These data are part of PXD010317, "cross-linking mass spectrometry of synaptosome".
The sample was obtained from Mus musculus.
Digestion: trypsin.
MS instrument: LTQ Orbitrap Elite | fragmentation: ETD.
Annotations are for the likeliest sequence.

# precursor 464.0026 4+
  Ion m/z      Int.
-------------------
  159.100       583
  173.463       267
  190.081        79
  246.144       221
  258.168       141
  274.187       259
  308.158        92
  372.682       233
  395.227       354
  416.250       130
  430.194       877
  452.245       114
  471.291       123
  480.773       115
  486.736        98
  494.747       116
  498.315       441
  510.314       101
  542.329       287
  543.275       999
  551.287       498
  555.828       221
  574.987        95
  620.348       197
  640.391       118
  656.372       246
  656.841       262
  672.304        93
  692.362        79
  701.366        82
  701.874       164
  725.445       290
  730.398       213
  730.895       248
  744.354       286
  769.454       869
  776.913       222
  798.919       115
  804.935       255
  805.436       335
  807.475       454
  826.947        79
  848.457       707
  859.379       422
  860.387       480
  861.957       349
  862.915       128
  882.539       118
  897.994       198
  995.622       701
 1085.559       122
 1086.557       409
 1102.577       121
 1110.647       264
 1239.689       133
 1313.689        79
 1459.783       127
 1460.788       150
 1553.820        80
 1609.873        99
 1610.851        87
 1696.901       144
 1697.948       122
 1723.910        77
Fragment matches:
- 274.187: y2
- 159.100: z1
- 258.168: z2
- 395.227: z3
- 452.245: z4
- 308.158: z5^2+
- 744.354: z6
- 372.682: z6^2+
- 859.379: z7
- 430.194: z7^2+
- 486.736: z8^2+
- 1085.559: z9
- 543.275: z9^2+
- 656.841: z11^2+
- 692.362: z12^2+
- 804.935: z14^2+
- 246.144: c2
- 471.291: c4
- 542.329: c5
- 656.372: c6
- 769.454: c7
- 882.539: c8
- 995.622: c9
- 498.315: c9^2+
- 1110.647: c10
- 555.828: c10^2+
- 1239.689: c11
- 620.348: c11^2+
- 701.874: c12^2+
- 1459.783: c13
- 730.398: c13^2+
- 798.919: c14^2+
- 848.457: c15^2+
- 860.387: z7+1
- 1086.557: z9+1
- 1313.689: z11+1
- 1609.873: z14+1
- 730.895: c13^2+ isotope
- 805.436: z14^2+ isotope
- 1460.788: c13 isotope
Proposed sequence: DLKPANILLDEYGHVR
Certainty: 0.99
Mods: none
Theoretical neutral mass: 1851.9843 Da
Mass error: -1.6 ppm
Matched intensity: 75%
Backbone bonds with an ion: 13 of 15
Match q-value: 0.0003
Protein match: G protein-coupled receptor kinase 3 (Grk3, Q3UYH7)
Position in protein: 317-332
Species: Mus musculus
Neutral mass: 1851.981 Da
Residues the ladder does not order: D1-L2, K3-P4